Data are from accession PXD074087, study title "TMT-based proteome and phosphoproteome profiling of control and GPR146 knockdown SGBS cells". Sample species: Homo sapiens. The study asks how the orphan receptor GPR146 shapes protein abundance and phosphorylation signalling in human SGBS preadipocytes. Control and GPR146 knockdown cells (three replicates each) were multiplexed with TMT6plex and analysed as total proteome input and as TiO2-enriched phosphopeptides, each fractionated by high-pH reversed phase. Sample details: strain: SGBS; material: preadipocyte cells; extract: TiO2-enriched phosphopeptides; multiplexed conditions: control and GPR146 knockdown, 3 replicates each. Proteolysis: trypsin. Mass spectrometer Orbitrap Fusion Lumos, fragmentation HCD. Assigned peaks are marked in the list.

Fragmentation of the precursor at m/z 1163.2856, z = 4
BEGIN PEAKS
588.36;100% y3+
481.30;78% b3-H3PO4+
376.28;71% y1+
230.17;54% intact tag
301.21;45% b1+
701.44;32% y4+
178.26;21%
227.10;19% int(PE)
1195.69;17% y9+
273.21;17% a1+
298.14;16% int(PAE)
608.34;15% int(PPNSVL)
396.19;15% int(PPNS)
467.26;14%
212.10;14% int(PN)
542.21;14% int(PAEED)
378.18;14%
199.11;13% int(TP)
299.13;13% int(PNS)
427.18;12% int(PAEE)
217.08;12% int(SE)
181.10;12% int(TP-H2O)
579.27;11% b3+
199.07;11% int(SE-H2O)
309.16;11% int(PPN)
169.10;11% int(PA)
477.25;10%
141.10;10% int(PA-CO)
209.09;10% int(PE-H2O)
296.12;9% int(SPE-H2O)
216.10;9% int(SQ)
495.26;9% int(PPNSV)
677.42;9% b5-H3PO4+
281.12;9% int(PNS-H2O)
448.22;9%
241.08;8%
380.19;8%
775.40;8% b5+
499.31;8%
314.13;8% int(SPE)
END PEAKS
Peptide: (+229.16)-APT(+79.97)PVSASSEVSPESQEDSETPAEEDSGSEQPPNSVLPDK(+229.16) picked at isotope +1, probability 60%